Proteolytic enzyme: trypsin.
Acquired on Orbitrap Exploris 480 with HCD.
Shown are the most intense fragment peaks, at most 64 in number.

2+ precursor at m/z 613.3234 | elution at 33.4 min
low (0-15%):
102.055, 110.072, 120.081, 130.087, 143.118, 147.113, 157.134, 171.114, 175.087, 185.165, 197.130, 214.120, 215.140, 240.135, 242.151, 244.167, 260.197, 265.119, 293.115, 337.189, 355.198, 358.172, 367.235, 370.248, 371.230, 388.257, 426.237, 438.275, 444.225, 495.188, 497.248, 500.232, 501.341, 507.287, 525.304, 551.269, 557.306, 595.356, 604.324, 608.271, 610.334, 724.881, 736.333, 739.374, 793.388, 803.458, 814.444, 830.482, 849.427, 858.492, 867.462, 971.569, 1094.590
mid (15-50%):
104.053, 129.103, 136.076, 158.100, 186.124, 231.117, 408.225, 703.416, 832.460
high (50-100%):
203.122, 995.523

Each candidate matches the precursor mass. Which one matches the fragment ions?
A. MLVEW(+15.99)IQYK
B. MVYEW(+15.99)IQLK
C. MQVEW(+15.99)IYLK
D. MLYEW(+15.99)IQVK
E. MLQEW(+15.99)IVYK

B = MVYEW(+15.99)IQLK. Totals of matched b and y ions: 2 for A, 9 for B, 4 for C, 3 for D and 2 for E.

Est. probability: 90%
Matched peaks:
immonium E	102.055
immonium M	104.053
y1-H2O	129.103
y1-NH3	130.087
immonium Y	136.076
y1	147.113
a2	203.122
b2	231.117
IQ internal	242.151
y2	260.197
YE-CO internal	265.119
YE internal	293.115
y3-H2O	370.248
y3-NH3	371.230
y3	388.257
W(+15.99)IQ internal	444.225
YEW(+15.99) internal	495.188
y4	501.341
W(+15.99)IQL internal	557.306
YEW(+15.99)I internal	608.271
y5	703.416
y6-H2O	814.444
y6	832.460
y7	995.523
y8	1094.590